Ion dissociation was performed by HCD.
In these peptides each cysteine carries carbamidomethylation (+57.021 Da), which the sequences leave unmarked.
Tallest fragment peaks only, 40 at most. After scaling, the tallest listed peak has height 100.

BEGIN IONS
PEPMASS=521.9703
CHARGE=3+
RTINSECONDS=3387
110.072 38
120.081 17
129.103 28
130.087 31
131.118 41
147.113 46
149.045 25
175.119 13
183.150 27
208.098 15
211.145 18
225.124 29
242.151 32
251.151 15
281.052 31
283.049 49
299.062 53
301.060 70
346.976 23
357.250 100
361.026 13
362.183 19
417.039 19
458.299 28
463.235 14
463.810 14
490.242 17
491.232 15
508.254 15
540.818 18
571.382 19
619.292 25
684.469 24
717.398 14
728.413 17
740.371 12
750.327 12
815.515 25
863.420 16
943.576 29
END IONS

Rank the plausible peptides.
LQELHQMILTPIK
ID confidence: 99%
Also possible: nothing close

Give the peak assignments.
110.072 (Imm-H), 129.103 (y1-H2O), 130.087 (y1-NH3), 147.113 (y1), 183.150 (internal-PI-CO), 211.145 (internal-PI), 225.124 (b2-NH3), 242.151 (b2), 251.151 (internal-LH), 357.250 (y3), 458.299 (y4), 508.254 (internal-QELH), 540.818 (y9^2), 571.382 (y5), 684.469 (y6), 717.398 (y12-NH3^2), 815.515 (y7), 943.576 (y8)